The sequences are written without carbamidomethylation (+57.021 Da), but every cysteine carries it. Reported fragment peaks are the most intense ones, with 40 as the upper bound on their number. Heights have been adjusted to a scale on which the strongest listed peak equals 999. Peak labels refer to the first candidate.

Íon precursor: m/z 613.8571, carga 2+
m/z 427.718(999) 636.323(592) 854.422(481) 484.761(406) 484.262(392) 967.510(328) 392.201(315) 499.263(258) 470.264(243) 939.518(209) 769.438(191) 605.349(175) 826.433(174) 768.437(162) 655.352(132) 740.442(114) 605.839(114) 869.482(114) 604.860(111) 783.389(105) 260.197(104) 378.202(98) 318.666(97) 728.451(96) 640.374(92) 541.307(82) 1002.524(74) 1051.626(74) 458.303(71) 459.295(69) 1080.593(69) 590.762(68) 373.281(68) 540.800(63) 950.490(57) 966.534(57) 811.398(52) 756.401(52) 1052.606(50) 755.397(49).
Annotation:
260.197 y2 +IK
373.281 y3 +I
728.451 y6 +HFA
499.263 b4
636.323 b5 +H
318.666 b5++
783.389 b6 +F
392.201 b6++
854.422 b7 +A
427.718 b7++
967.510 b8 +I
484.262 b8++
1080.593 b9 +I
540.800 b9++
939.518 y8-NH3
470.264 y8-NH3++
950.490 b8-NH3
755.397 a6
826.433 a7
1052.606 a9
605.349 precursor-NH3++
484.761 b8++ isotope
541.307 b9++ isotope
Interpretation: NRLDHFAIIK [confident, 98%]
Modifications: none | Calculated monoisotopic mass: 1225.6931 Da | Backbone bonds with an ion: 6 of 9

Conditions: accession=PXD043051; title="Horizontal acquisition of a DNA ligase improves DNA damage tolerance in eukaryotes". The sample analysed here came from Adineta vaga. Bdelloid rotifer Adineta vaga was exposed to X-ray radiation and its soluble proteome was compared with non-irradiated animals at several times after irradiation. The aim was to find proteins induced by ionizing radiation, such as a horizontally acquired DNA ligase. Proteolysis was carried out with trypsin. Spectra were acquired on timsTOF Pro.